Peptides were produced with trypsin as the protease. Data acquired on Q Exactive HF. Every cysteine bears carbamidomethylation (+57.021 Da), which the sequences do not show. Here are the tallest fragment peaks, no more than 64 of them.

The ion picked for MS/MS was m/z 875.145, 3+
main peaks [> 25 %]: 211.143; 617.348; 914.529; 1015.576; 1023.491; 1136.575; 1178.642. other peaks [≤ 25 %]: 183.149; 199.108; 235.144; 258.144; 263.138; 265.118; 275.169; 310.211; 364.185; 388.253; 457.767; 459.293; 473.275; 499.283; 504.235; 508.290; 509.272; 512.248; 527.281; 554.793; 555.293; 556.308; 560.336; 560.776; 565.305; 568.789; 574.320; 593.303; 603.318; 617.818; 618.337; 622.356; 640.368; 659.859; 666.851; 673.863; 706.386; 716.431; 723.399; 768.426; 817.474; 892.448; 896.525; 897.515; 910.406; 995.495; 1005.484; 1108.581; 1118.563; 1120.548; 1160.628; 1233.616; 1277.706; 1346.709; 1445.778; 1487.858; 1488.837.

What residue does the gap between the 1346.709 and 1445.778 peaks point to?
The interval measures 99.069 and matches valine (V), residue mass 99.068.

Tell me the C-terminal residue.
K, lysine.

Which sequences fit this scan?
1) LLNDHLGEMLPIVYTPTVGTAIQK - secure

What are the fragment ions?
- 914.529: y9
- 1136.575: b10
- 1023.491: b9
- 1178.642: y11
- 1015.576: y10
- 211.143: LP internal
- 183.149: LP-CO internal
- 1346.709: b12
- 457.767: y9^2
- 310.211: PIV internal
- 1277.706: y12
- 1445.778: b13
- 892.448: b8
- 716.431: y7
- 706.386: b6
- 817.474: y8
- 568.789: b10^2
- 1108.581: a10
- 673.863: b12^2
- 1118.563: b10-H2O
- 1160.628: y11-H2O
- 512.248: b9^2
- 593.303: b5
- 896.525: y9-H2O
- 459.293: y4
- 527.281: PTVGTA internal
- 258.144: y2-NH3
- 265.118: YT internal
- 263.138: VY internal
- 275.169: y2
- 723.399: b13^2
- 235.144: VY-CO internal
- 1487.858: y14
- 388.253: y3
- 995.495: a9
- 199.108: TP internal
- 508.290: y10^2
- 364.185: VYT internal
- 574.320: PIVYT internal
- 560.336: y5
- 1233.616: b11
- 473.275: PIVY internal
- 499.283: y10-H2O^2
- 1005.484: b9-H2O
- 565.305: a5

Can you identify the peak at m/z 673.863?
The peak at m/z 673.863 is b12^2: the first 12 residues (LLNDHLGEMLPI), charge 2+.

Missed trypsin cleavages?
Zero.

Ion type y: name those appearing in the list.
y2, y3, y4, y5, y7, y8, y9, y10, y11, y12 and y14.

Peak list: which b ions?
b5, b6, b8, b9, b10, b11, b12 and b13.